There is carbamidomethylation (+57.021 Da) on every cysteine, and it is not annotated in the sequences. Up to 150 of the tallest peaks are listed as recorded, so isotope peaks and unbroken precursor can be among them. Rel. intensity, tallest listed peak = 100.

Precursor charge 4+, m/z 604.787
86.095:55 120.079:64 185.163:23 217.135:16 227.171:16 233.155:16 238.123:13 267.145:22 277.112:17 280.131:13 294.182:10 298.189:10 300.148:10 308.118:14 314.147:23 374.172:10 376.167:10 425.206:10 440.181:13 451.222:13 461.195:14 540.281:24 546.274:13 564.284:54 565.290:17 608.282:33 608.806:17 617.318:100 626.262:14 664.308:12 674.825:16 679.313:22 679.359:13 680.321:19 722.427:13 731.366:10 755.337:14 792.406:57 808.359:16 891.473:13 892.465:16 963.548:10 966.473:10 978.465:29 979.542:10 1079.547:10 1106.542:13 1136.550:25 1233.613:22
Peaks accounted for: 86.095 = L/I immonium, 120.079 = F immonium, 280.131 = b3-H2O, 540.281 = y9²⁺, 546.274 = y4-H2O, 564.284 = y4, 565.290 = y4 M+1, 608.806 = y11-NH3²⁺, 617.318 = y11²⁺, 674.825 = y12²⁺, 679.313 = y5, 680.321 = y5 M+1, 731.366 = y13²⁺, 755.337 = int(PFSEFF), 792.406 = y6, 808.359 = b7, 891.473 = y7, 1079.547 = y9, 1136.550 = y10, 1233.613 = y11
Best match: EAPFSEFFLDPGTSVLDTCRK
Probability: 90%
Molecular formula: C108H162N26O35S | Cleavages seen: 10 of 20 | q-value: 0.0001 | Protein: Tyrosine--tRNA ligase, mitochondrial (YARS2, Q9Y2Z4) | Protein positions: 395-415 | Taxon: Homo sapiens | Measured neutral mass: 2415.119 Da | Stretches of unproven order: E1-F7, T13-S14, T18-K21

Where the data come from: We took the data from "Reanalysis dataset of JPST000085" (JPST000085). The sample derives from Homo sapiens. Conditions of this sample: strain: 585A1 induced pluripotent stem cell line; material: cells. Protease: trypsin. MS/MS acquired on TripleTOF 5600.